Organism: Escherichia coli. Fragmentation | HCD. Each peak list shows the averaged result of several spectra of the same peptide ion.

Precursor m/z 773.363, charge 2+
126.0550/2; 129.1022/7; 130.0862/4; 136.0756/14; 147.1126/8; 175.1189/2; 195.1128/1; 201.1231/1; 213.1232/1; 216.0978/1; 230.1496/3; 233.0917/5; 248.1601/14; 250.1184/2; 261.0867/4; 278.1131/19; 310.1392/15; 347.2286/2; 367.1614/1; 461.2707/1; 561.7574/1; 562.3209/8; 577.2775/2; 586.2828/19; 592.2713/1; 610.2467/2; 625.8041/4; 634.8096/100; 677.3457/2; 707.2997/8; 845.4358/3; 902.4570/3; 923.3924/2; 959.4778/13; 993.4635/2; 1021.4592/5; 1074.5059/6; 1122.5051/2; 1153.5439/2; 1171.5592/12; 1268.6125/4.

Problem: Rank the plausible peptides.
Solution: YNPPN[+0.9840]GGPADTNVTK 99%

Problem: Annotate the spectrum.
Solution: 129.1022: y1-H2O | 130.0862: y1-NH3 | 136.0756: immonium Y | 147.1126: y1 | 195.1128: internal PP | 201.1231: internal VT | 216.0978: internal TN | 230.1496: y2-H2O | 248.1601: y2 | 250.1184: a2 | 261.0867: b2-NH3 | 278.1131: b2 | 310.1392: internal PPN[+0.9840] | 347.2286: y3 | 367.1614: internal PPN[+0.9840]G | 461.2707: y4 | 562.3209: y5 | 577.2775: y12-H2O++ | 586.2828: y12++ | 625.8041: y13-H2O++ | 634.8096: y13++ | 677.3457: y6 | 845.4358: y8 | 902.4570: y9 | 959.4778: y10 | 1074.5059: y11 | 1153.5439: y12-H2O | 1171.5592: y12 | 1268.6125: y13

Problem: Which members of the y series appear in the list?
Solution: y1, y2, y3, y4, y5, y6, y8, y9, y10, y11, y12 and y13.

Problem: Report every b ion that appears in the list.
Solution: b2.

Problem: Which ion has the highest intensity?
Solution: Ion: y13++. m/z: 634.8096. Corresponds to the last 13 residues (PPNGGPADTNVTK), charge 2+.